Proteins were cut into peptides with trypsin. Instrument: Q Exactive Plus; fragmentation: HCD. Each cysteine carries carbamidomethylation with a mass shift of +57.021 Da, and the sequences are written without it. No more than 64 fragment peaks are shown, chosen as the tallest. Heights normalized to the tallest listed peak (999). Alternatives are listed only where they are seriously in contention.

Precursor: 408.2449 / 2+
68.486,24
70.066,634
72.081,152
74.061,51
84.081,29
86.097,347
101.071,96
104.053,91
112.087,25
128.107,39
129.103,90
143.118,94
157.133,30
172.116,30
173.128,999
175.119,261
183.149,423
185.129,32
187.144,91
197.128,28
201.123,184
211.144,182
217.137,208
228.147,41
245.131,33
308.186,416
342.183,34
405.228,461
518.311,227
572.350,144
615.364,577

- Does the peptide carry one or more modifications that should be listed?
  None.

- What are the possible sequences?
  TVPIMVR (95%)

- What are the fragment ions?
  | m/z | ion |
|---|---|
| 175.119 | y1 |
| 405.228 | y3 |
| 518.311 | y4 |
| 615.364 | y5 |
| 308.186 | y5(2+) |
| 201.123 | b2 |
| 74.061 | a1 |
| 173.128 | a2 |
| 183.149 | int PI-CO |
| 197.128 | int VP |
| 211.144 | int PI |
| 217.137 | int IM-CO |
| 245.131 | int IM |
| 342.183 | int PIM |
| 70.066 | immonium P |
| 72.081 | immonium V |
| 86.097 | immonium L/I |
| 104.053 | immonium M |
| 112.087 | immonium R-NH3 |